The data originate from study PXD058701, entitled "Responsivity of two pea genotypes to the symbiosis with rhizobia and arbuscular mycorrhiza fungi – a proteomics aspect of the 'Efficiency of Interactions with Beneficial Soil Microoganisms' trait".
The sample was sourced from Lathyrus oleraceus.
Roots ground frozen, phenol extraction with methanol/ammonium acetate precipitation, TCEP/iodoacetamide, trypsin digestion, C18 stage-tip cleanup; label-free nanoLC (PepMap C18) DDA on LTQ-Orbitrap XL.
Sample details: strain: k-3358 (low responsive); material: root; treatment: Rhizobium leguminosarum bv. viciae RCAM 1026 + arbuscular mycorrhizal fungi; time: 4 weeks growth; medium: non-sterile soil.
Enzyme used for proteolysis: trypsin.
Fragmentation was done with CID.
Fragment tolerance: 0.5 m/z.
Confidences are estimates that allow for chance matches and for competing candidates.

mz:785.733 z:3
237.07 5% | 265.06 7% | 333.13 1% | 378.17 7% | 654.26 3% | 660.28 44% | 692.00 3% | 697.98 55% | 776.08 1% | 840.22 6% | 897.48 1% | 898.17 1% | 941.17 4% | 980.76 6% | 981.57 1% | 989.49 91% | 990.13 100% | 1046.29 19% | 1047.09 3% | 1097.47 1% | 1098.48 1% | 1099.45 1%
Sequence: TYLPSDTPAPLAYYRQEELK
Certainty: 90%
Mods: none; Share of listed intensity explained: 67%; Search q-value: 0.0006; Precursor neutral mass: 2354.177 Da; Residues the ladder does not order: T1-Y2, S5-D6, T7-K20
Peaks accounted for: 840.22 is y(14)++; 941.17 is y(16)++; 989.49 is y(17)++; 660.28 is y(17)+++; 1046.29 is y(18)++; 697.98 is y(18)+++; 265.06 is b(2)+; 378.17 is b(3)+; 980.76 is y(17)-H2O++; 237.07 is a(2)+